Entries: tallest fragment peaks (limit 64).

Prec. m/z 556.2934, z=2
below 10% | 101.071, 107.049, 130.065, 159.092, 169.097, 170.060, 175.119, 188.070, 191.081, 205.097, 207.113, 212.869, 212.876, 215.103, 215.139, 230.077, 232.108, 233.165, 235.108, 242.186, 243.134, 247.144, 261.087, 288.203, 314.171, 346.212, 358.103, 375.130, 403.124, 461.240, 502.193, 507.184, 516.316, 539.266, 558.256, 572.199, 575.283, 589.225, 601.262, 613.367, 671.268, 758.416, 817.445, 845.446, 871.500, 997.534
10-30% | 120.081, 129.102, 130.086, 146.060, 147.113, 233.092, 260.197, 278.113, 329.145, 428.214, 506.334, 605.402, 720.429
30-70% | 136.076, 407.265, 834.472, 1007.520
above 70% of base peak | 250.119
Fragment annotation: 147.113 (y1) | 260.197 (y2) | 407.265 (y3) | 506.334 (y4) | 605.402 (y5) | 720.429 (y6) | 834.472 (y7) | 997.534 (y8) | 278.113 (b2) | 507.184 (b4) | 129.102 (y1-18) | 130.086 (y1-17) | 242.186 (y2-18) | 817.445 (y7-17) | 261.087 (b2-17) | 375.130 (b3-17) | 589.225 (b5-17) | 250.119 (a2) | 215.103 (int DV) | 230.077 (int ND) | 247.144 (int VF) | 314.171 (int DVV) | 329.145 (int NDV) | 346.212 (int VVF) | 428.214 (int NDVV) | 461.240 (int DVVF) | 120.081 (imm. F) | 136.076 (imm. Y)
Proposed peptide: NYNDVVFLK
Confidence: 99%
Could also be: nothing close
Molecular formula: C52H78N12O15
Monoisotopic mass: 1110.5710 Da
Explained intensity: 72%
Cleavages seen: 8 of 8
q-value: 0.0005
Measured neutral mass: 1110.572 Da
Order not shown by the fragments: none

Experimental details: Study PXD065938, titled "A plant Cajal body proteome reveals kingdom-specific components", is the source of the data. Sample species: Nicotiana benthamiana. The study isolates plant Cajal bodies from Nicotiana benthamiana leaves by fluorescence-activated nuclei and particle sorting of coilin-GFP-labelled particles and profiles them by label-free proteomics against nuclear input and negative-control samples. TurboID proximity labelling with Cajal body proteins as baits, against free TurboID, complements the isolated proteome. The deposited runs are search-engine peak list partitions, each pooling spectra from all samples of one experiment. Conditions of this sample: material: leaf; extract: streptavidin-enriched biotinylated proteins; treatment: biotin labelling; method: Q Exactive HF, top7; pooled peak list. Peptides were produced with trypsin as the protease. Peaks come from MaxQuant's processed lists, in which most multiply charged fragments are given as 1+.